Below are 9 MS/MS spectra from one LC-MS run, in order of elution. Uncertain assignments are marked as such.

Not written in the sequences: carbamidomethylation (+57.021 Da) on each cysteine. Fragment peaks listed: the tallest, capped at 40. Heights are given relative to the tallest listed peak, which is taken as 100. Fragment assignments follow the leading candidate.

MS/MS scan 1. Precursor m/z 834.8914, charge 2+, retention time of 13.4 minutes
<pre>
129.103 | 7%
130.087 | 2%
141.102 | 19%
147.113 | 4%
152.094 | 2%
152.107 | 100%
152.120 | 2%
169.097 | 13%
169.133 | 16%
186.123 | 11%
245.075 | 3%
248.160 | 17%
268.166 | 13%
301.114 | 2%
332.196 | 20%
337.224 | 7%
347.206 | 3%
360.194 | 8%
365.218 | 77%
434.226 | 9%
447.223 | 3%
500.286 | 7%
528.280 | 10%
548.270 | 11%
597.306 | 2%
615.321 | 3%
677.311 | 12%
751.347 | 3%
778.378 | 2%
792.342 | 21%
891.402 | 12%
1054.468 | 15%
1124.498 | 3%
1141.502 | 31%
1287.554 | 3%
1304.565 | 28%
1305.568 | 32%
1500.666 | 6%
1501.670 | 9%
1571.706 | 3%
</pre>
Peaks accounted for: 129.103 is y1-H2O; 130.087 is y1-NH3; 141.102 is a2; 147.113 is y1; 169.097 is b2; 245.075 is internal DE; 248.160 is y2; 268.166 is internal AK[+68.0262]; 301.114 is internal ENG; 332.196 is internal K[+68.0262]Y-CO; 337.224 is a3; 347.206 is b3-H2O; 360.194 is internal K[+68.0262]Y; 365.218 is b3; 434.226 is y4; 447.223 is internal K[+68.0262]YS; 500.286 is a4; 528.280 is b4; 548.270 is y5; 597.306 is b5-H2O; 615.321 is b5; 677.311 is y6; 778.378 is b6; 792.342 is y7; 891.402 is y8; 1054.468 is y9; 1141.502 is y10; 1287.554 is y11-NH3; 1304.565 is y11; 1305.568 is y11 isotope; 1500.666 is y12; 1501.670 is y12 isotope; 1571.706 is y13
Leading candidate: PAK[+68.0262]YSYVDENGETK
P(correct): 90%
Competing matches: -
Chemical formula: C74H109N17O27
Intensity explained: 75%
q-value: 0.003

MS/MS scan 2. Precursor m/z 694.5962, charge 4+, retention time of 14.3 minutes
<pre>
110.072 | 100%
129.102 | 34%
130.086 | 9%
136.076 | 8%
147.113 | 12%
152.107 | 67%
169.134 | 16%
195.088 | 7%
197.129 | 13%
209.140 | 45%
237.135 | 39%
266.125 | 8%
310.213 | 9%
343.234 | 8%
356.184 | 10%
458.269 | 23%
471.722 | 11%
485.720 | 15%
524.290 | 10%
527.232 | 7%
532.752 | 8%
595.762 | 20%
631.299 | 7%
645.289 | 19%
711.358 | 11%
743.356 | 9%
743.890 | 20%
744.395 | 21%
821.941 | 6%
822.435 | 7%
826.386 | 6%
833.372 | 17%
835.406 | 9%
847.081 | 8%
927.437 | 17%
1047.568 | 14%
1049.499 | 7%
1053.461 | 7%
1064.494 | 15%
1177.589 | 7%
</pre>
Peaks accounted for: 110.072 is imm H; 129.102 is y1-H2O; 130.086 is y1-NH3; 136.076 is imm Y; 147.113 is y1; 169.134 is internal VP-CO; 197.129 is internal VP; 209.140 is a2; 237.135 is b2; 266.125 is internal HQ; 310.213 is internal PVI; 343.234 is y2; 356.184 is y5 2+; 485.720 is b8 2+; 532.752 is y8 2+; 595.762 is b10 2+; 645.289 is b11 2+; 711.358 is y5; 743.356 is b13 2+; 743.890 is y12 2+; 744.395 is y12 2+ isotope; 821.941 is y14 2+; 826.386 is y6; 833.372 is b7; 847.081 is y21 3+; 927.437 is y7; 1064.494 is y8; 1177.589 is y9
Leading candidate: HVHQMAEHYGVPVILHTDHCAK[+68.0262]K
P(correct): 90%
Competing matches: -
Chemical formula: C123H187N37O33S2
Intensity explained: 75%
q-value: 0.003

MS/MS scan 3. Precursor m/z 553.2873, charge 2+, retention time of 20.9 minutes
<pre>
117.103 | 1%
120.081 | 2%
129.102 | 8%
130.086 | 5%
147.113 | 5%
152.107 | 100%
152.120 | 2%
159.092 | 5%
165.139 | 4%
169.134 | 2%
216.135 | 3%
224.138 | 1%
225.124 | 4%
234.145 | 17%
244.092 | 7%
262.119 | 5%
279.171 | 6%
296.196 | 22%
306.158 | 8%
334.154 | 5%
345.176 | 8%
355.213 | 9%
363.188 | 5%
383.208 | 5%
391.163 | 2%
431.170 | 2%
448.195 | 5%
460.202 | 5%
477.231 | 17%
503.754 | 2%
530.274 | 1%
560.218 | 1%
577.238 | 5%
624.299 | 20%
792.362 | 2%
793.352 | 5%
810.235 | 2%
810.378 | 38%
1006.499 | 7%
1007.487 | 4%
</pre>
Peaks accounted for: 120.081 is imm F; 129.102 is y1-H2O; 130.086 is y1-NH3; 147.113 is y1; 159.092 is imm W; 216.135 is y2-H2O; 234.145 is y2; 244.092 is internal NE; 262.119 is internal FN; 279.171 is b2-NH3; 296.196 is b2; 306.158 is internal WF-CO; 334.154 is internal WF; 345.176 is y3-H2O; 355.213 is internal K[+68.0262]W-CO; 363.188 is y3; 383.208 is internal K[+68.0262]W; 391.163 is internal FNE; 448.195 is internal WFN; 460.202 is y4-NH3; 477.231 is y4; 503.754 is y7 2+; 530.274 is internal K[+68.0262]WF; 577.238 is internal WFNE; 624.299 is y5; 792.362 is y6-H2O; 793.352 is y6-NH3; 810.378 is y6; 1006.499 is y7
Leading candidate: VK[+68.0262]WFNESK
P(correct): 90%
Competing matches: -
Chemical formula: C53H76N12O14
Intensity explained: 66%
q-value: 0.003

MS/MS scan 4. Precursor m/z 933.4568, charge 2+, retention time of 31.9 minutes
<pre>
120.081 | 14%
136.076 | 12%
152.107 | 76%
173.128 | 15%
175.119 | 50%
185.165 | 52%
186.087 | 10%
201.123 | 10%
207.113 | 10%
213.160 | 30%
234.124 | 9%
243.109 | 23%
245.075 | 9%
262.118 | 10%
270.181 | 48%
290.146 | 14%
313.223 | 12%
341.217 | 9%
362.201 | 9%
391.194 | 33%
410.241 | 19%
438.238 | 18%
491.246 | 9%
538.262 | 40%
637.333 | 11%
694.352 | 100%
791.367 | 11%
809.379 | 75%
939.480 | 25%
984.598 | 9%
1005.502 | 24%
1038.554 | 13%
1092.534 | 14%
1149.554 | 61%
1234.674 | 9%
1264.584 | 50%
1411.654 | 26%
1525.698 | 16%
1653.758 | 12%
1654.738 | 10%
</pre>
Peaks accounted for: 120.081 is imm F; 175.119 is y1; 185.165 is a2; 186.087 is internal AN; 213.160 is b2; 234.124 is internal NF-CO; 243.109 is internal GAN; 262.118 is internal NF; 270.181 is b3; 290.146 is y2; 313.223 is a4; 341.217 is b4; 391.194 is y3; 438.238 is b5-NH3; 538.262 is y4; 637.333 is y5; 694.352 is y6; 791.367 is y7-H2O; 809.379 is y7; 1005.502 is y8; 1092.534 is y9; 1149.554 is y10; 1264.584 is y11; 1411.654 is y12; 1525.698 is y13; 1653.758 is y15
Leading candidate: VLGANFDGSK[+68.0262]N[+0.9840]GVFTDR
P(correct): 90%
Competing matches: -
Chemical formula: C82H124N22O28
Intensity explained: 77%

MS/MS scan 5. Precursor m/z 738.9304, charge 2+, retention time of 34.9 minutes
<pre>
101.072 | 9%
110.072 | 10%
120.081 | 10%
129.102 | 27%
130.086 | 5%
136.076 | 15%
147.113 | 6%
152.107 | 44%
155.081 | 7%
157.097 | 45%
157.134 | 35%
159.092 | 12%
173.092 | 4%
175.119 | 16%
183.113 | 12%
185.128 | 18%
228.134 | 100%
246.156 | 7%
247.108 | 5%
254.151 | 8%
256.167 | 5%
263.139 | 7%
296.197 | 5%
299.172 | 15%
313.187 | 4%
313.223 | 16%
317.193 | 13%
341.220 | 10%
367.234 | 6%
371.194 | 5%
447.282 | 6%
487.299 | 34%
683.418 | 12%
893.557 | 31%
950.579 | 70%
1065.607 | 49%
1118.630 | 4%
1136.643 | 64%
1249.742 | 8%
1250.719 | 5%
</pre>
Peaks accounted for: 129.102 is a2; 155.081 is internal GP; 157.097 is b2; 157.134 is internal AI-CO; 175.119 is y1; 185.128 is internal AI; 228.134 is b3; 246.156 is y2; 254.151 is internal K[+68.0262]G; 256.167 is internal AIA; 313.187 is internal GLAA; 313.223 is a4; 317.193 is y3; 341.220 is b4; 367.234 is internal LK[+68.0262]G; 371.194 is internal AIAD; 447.282 is y8 2+; 487.299 is y5; 683.418 is y6; 893.557 is y8; 950.579 is y9; 1065.607 is y10; 1118.630 is y11-H2O; 1136.643 is y11
Leading candidate: GVAIADGPLK[+68.0262]GLAAR
P(correct): 90%
Competing matches: -
Chemical formula: C66H113N19O19
Intensity explained: 78%
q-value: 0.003

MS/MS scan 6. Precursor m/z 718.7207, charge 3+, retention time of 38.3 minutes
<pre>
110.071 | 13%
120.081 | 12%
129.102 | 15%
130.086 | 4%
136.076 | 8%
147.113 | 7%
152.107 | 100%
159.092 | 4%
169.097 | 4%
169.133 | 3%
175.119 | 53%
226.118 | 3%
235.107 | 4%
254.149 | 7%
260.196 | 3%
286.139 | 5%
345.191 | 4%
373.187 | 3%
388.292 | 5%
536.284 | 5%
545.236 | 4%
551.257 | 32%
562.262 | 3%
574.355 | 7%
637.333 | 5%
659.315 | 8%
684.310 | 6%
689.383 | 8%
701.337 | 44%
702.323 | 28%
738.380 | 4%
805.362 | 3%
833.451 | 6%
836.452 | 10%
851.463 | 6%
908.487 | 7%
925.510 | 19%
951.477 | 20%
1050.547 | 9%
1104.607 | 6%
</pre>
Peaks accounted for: 110.071 is imm H; 120.081 is imm F; 129.102 is y1-H2O; 130.086 is y1-NH3; 147.113 is y1; 260.196 is y2; 286.139 is b3; 345.191 is y6 2+; 388.292 is y3; 536.284 is b5; 574.355 is y5; 637.333 is b6; 689.383 is y6; 738.380 is b7; 833.451 is b8-H2O; 836.452 is y7; 851.463 is b8; 908.487 is b9; 951.477 is y8; 1050.547 is y9; 1104.607 is b10
Leading candidate: N[+0.9840]GIIHTTIGK[+68.0262]VDFDADKLK
P(correct): 40%
Competing matches: something unlisted (confidence 60%)

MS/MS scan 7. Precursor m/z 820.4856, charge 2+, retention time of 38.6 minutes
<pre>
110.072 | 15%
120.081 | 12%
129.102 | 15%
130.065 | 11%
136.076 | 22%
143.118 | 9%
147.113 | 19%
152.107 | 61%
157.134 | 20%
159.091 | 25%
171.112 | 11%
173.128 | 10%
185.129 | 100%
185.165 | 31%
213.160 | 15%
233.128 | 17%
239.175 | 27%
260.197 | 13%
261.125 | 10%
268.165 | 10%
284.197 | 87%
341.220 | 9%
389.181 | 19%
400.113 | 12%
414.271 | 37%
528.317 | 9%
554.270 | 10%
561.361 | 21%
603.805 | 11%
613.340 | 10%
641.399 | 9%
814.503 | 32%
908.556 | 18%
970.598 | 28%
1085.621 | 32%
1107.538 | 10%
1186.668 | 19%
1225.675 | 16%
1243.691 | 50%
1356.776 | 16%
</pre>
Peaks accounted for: 129.102 is y1-H2O; 143.118 is internal AV-CO; 147.113 is y1; 157.134 is a2; 171.112 is internal AV; 185.129 is b2; 185.165 is internal VL-CO; 213.160 is internal VL; 260.197 is y2; 284.197 is b3; 341.220 is internal AVLG; 561.361 is y5; 613.340 is y12-H2O 2+; 814.503 is y7; 970.598 is y9; 1085.621 is y10; 1186.668 is y11; 1225.675 is y12-H2O; 1243.691 is y12; 1356.776 is y13
Leading candidate: LAVLGTN[+0.9840]GVGK[+68.0262]STLLK
P(correct): 40%
Competing matches: something unlisted (confidence 60%)

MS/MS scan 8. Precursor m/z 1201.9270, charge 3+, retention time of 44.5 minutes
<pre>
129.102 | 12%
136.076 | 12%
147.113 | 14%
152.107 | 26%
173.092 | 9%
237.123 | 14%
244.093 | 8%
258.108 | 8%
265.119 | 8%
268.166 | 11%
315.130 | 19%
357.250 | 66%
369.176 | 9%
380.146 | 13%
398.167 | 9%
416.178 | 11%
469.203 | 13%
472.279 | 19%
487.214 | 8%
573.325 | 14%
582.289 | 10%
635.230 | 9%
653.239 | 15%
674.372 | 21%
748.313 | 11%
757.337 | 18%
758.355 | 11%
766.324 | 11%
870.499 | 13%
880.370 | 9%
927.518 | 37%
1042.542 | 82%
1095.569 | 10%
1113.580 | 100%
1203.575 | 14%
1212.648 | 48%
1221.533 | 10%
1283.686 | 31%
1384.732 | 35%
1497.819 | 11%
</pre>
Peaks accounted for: 129.102 is y1-H2O; 136.076 is imm Y; 147.113 is y1; 173.092 is internal TA; 237.123 is a2; 244.093 is internal GGE; 258.108 is internal GEA; 265.119 is b2; 315.130 is internal AGGE; 357.250 is y3; 369.176 is internal N[+0.9840]GK[+68.0262]; 380.146 is b3; 472.279 is y4; 573.325 is y5; 635.230 is b6-H2O; 653.239 is b6; 674.372 is y6; 748.313 is b7-H2O; 766.324 is b7; 870.499 is y7; 880.370 is b8; 927.518 is y8; 1042.542 is y9; 1095.569 is y10-H2O; 1113.580 is y10; 1212.648 is y11; 1221.533 is b12; 1283.686 is y12; 1384.732 is y13; 1497.819 is y14
Leading candidate: TYDSADLNGGNLQTGLTAGGEALTAVAN[+0.9840]GK[+68.0262]TTDPLK
P(correct): 40%
Competing matches: something unlisted (confidence 60%)

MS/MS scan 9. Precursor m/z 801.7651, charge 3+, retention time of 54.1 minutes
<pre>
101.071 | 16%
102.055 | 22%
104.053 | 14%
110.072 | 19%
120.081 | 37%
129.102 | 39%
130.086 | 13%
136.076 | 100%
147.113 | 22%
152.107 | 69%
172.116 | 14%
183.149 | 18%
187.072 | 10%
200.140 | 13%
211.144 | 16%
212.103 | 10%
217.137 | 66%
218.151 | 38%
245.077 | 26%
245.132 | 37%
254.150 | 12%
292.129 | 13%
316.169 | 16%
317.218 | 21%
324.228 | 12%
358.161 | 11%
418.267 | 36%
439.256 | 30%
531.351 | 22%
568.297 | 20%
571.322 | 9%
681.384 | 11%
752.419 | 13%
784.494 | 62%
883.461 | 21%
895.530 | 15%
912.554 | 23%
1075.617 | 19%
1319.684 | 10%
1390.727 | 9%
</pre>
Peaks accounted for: 101.071 is imm Q; 102.055 is imm E; 104.053 is imm M; 129.102 is y1-H2O; 130.086 is y1-NH3; 136.076 is imm Y; 147.113 is y1; 187.072 is internal AD; 200.140 is y2-H2O; 217.137 is a2; 218.151 is y2; 245.077 is internal DE; 245.132 is b2; 254.150 is internal GK[+68.0262]; 292.129 is internal YQ; 316.169 is b3; 317.218 is y3; 358.161 is internal LDE; 418.267 is y4; 531.351 is y5; 784.494 is y7; 895.530 is y8-NH3; 912.554 is y8; 1075.617 is y9; 1319.684 is y11; 1390.727 is y12
Leading candidate: MIAP[+15.9949]ILDEIADEYQGK[+68.0262]LTVAK via the M+1 peak
P(correct): 90%
Competing matches: -
Chemical formula: C108H176N24O35S
Intensity explained: 70%

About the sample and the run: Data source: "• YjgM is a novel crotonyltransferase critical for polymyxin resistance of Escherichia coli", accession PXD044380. The sample was prepared from Escherichia coli. The study asks whether lysine crotonylation occurs in Escherichia coli and how the crotonyltransferase YjgM affects polymyxin resistance through crotonylation of PmrA. Crotonylated peptides were enriched from whole-cell protein digests and analysed by LC-MS/MS. Only one wild-type run is deposited here. Whole-cell protein digested with trypsin; crotonyl-lysine peptides enriched with anti-crotonyl resin; nanoLC on a 15 cm C18 column with a 40 min gradient; NSI Q Exactive Plus MS/MS. Proteins were cut into peptides with trypsin. Precursors were fragmented using HCD.